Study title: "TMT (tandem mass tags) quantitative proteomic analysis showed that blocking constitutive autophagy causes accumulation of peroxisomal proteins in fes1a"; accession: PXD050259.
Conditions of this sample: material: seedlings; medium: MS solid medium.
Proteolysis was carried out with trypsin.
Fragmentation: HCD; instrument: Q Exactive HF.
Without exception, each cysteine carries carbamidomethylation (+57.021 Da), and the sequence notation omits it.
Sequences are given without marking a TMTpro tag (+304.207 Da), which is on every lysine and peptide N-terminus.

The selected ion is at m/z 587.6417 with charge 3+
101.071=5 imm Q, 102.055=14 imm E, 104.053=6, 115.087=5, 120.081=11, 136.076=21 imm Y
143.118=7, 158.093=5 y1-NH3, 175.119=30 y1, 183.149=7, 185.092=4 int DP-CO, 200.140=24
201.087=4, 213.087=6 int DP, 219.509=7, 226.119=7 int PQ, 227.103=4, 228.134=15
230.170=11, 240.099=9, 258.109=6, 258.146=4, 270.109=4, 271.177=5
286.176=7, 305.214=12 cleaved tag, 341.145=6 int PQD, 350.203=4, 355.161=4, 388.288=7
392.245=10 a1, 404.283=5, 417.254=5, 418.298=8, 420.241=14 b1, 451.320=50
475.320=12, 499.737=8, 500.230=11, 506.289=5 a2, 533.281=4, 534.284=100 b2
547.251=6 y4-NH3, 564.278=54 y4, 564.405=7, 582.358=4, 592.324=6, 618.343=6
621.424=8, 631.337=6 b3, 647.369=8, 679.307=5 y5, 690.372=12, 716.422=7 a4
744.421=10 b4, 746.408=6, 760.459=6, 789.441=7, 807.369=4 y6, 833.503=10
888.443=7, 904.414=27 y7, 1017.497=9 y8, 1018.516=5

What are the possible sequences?
DNPILPQDPYER
Match confidence: near certain

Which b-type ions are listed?
b1, b2, b3 and b4.

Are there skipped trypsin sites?
The peptide contains none.

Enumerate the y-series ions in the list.
y1, y4, y5, y6, y7 and y8.